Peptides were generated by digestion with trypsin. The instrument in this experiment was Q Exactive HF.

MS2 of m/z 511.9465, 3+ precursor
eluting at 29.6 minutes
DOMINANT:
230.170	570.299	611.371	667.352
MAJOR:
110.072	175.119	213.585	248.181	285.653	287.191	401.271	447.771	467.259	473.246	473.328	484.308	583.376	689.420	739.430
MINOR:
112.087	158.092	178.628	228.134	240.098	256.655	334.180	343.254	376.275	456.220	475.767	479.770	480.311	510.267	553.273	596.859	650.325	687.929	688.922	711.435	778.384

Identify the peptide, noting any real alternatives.
[TMT6plex]-GPQVQQPPPSNR
Est. probability: 0.99

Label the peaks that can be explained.
112.087: R-NH3 immonium, 158.092: y1-NH3, 175.119: y1, 228.134: internal QV, 230.170: intact tag, 285.653: y5^2, 287.191: b1, 334.180: y6^2, 456.220: y4-NH3, 473.246: y4, 484.308: a3, 553.273: y5-NH3, 570.299: y5, 583.376: a4, 611.371: b4, 650.325: y6-NH3, 667.352: y6, 711.435: a5, 739.430: b5, 778.384: y7-NH3